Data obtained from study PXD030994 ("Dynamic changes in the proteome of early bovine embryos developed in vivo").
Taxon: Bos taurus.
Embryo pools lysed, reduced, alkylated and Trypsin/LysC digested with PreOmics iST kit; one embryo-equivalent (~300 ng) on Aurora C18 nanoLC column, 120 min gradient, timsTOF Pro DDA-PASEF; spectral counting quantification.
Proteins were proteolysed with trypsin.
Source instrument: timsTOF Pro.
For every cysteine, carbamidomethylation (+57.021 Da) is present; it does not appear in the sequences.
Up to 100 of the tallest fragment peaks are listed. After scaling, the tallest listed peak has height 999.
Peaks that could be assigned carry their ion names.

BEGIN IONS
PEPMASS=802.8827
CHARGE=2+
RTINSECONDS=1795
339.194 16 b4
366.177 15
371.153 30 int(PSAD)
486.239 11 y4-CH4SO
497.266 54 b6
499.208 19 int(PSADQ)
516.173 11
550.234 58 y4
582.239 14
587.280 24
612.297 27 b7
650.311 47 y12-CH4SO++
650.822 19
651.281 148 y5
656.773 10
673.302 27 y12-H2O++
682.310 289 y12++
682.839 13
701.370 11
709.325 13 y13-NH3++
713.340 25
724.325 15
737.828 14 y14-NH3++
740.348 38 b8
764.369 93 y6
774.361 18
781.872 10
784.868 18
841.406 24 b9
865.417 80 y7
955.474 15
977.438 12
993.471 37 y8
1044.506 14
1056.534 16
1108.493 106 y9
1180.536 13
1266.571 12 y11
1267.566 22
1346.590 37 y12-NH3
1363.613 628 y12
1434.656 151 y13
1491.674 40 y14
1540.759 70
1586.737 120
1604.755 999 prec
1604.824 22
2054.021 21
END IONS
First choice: IGAPSADQTLTNM[Oxidation]NR, probability 99%
Molecular formula: C64H109N21O25S
Theoretical neutral mass: 1603.7624 Da
Share of listed intensity explained: 85%
Cleavages seen: 10 of 14
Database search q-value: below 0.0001
Source protein: E3 ubiquitin-protein ligase UHRF (UHRF2, F1MFX7)
Residues: 522-536
Protein's organism: Bos taurus
Measured neutral mass: 1603.751 Da